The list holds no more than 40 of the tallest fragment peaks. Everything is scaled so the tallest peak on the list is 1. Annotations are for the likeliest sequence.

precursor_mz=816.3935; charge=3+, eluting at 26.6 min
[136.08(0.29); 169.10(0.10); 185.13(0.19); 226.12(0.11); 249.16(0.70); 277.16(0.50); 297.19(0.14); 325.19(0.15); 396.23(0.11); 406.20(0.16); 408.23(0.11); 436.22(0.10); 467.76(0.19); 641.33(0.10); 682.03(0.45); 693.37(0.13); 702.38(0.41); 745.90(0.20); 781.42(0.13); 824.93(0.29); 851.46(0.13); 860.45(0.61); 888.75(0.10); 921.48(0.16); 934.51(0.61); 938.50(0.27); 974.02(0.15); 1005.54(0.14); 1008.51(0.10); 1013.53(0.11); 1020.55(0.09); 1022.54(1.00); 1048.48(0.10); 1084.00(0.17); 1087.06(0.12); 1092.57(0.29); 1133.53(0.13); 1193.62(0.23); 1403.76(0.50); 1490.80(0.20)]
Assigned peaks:
m/z 1008.51: y8
m/z 136.08: imm Y
Possible identities:
* AGEM(+15.99)EAVQHLEEVYENKGEIR (confidence 0.60)
Measured neutral mass: 2446.159 Da
Likely interfering peptide: YLEPAGVASASPLTSAPEEKLYR (3+, m/z 817.10): b2 277.16, b3 406.20, y7 934.51, y8 1005.54, y9 1092.57

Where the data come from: Source species: Acididesulfobacillus acetoxydans. Recorded for this sample: strain: DSM 29876; material: cells; medium: anoxic basal medium with glycerol and yeast extract; time: mid-exponential phase; treatment: nitrate as electron acceptor (20 mM nitrate). Proteolytic enzyme: trypsin. Acquired on Orbitrap Exploris 480 with HCD.